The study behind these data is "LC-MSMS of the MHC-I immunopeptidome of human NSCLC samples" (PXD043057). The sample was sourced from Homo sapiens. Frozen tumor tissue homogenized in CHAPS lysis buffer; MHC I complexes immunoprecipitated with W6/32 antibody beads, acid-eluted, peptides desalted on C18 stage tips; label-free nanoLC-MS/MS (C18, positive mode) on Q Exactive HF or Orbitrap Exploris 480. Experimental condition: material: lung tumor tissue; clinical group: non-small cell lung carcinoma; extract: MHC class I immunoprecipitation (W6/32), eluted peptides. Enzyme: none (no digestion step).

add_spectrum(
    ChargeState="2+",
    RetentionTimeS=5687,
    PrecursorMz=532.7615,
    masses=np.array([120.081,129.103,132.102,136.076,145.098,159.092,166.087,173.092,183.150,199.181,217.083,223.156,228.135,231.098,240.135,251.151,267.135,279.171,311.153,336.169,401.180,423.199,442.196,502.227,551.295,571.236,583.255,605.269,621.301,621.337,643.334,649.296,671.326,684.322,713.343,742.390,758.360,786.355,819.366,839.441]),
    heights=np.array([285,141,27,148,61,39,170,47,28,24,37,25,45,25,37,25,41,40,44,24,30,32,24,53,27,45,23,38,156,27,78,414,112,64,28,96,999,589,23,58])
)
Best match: DERTFHIF
Conf.: highly likely
Alternative assignments: none
PTMs: none | Molecular formula: C49H69N13O14 | Mass error: -0.2 ppm | Intensity explained: 66% | Bond coverage: 5 of 7 | Measured neutral mass: 1063.508 Da
Assigned peaks:
758.360 → a6
786.355 → b6
649.296 → b5
120.081 → immonium F
166.087 → y1
621.301 → a5
502.227 → b4
279.171 → y2
217.083 → a2
401.180 → b3